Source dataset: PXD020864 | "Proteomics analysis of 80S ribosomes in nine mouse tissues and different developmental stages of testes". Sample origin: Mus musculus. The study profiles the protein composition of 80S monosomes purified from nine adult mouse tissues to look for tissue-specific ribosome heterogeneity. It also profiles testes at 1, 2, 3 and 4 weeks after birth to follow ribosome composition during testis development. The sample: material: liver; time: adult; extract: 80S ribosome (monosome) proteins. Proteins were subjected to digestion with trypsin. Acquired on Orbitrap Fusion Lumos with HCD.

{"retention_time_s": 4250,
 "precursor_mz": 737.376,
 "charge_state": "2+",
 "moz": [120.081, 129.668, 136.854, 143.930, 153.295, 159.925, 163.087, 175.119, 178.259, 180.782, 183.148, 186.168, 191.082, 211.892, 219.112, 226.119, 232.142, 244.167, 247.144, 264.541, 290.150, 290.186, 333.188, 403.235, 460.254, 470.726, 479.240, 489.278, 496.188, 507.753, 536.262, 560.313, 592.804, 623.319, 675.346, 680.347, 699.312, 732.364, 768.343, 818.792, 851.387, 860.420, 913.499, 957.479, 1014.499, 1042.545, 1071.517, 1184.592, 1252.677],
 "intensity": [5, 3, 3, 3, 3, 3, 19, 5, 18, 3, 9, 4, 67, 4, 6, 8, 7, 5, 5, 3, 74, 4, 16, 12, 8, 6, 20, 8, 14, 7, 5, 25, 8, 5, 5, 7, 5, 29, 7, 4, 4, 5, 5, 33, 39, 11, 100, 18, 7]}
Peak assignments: 175.119 y(1), 232.142 y(2), 333.188 y(3), 489.278 y(5), 560.313 y(6), 675.346 y(7), 732.364 y(8), 860.420 y(9), 957.479 y(10), 479.240 y(10)++, 1014.499 y(11), 507.753 y(11)++, 1071.517 y(12), 536.262 y(12)++, 1184.592 y(13), 592.804 y(13)++, 191.082 b(1), 290.150 b(2), 403.235 b(3), 460.254 b(4), 470.726 y(10)-NH3++, 163.087 a(1), 226.119 internal PQ, 120.081 Imm-F
Best candidate: (+43.01)-FVIGGPQGDAGVTGR (0.85)
Elemental formula: C63H100N20O21
Bond coverage: 13 of 14
Order taken from the database: G11-V12